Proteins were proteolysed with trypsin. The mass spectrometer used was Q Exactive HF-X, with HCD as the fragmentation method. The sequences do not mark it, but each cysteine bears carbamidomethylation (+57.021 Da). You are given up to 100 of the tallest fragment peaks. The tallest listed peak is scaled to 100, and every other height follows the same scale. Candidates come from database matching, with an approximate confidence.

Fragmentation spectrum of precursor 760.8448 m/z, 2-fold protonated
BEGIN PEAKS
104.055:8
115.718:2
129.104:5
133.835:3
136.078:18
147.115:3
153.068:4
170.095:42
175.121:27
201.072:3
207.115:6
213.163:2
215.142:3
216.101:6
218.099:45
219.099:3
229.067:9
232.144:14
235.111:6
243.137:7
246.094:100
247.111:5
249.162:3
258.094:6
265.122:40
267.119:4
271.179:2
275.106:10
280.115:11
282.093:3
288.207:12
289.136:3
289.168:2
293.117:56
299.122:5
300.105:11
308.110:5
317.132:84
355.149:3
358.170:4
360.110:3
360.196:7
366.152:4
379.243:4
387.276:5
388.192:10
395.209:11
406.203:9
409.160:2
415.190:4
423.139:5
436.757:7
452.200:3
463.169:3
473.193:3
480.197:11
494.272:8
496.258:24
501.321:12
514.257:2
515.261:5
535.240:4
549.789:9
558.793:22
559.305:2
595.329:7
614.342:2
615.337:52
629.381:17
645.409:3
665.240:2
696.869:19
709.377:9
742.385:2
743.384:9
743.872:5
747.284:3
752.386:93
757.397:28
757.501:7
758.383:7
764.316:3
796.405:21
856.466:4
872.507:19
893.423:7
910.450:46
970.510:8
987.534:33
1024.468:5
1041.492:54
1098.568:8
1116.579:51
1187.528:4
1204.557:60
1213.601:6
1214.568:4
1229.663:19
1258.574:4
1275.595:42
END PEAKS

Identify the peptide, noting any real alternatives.
NMAYMNSNVTYGR
Match probability: 0.99

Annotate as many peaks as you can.
246.09 -> b2, 317.13 -> b3, 1204.56 -> y10, 1041.49 -> y9, 910.45 -> y8, 218.10 -> a2, 1275.60 -> y11, 265.12 -> int TY, 175.12 -> y1, 496.26 -> y4, 796.41 -> y7, 136.08 -> imm(Y), 232.14 -> y2, 480.20 -> b4, 300.11 -> b3-NH3, 395.21 -> y3, 229.07 -> b2-NH3, 709.38 -> y6, 104.06 -> imm(M), 595.33 -> y5, 893.42 -> y8-NH3, 235.11 -> int AY, 207.12 -> int AY-CO, 1024.47 -> y9-NH3, 247.11 -> int TY-H2O, 299.12 -> b3-H2O, 366.15 -> int MAY, 1187.53 -> y10-NH3, 1258.57 -> y11-NH3, 452.20 -> a4, 463.17 -> b4-NH3, 289.14 -> a3, 409.16 -> int YMN

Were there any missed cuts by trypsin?
Zero missed sites.

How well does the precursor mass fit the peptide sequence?
That is an error of +13.3 ppm, since the calculated m/z is 760.8347.